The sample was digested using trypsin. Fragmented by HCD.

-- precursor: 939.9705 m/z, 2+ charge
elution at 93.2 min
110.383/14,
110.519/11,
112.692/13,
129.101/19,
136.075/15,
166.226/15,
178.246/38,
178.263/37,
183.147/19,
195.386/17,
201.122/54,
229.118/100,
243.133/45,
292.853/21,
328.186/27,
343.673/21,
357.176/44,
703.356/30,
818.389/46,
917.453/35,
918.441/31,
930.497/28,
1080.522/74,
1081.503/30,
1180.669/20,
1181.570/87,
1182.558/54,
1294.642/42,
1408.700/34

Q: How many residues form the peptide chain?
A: Residues: 16.

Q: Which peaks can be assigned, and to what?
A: {"y6": 703.36, "y7 +D": 818.39, "y8 +V": 917.45, "y9 +Y": 1080.52, "y10 +T": 1181.57, "y11 +L": 1294.64, "y12 +N": 1408.70, "b2 +EV": 229.12, "y1-H2O": 129.10, "a2": 201.12, "internal LE": 243.13, "internal DVL": 328.19, "internal LEN": 357.18, "Y immonium": 136.08}

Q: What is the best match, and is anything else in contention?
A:
#1 EVLENLTYVDDNDVLK - 99%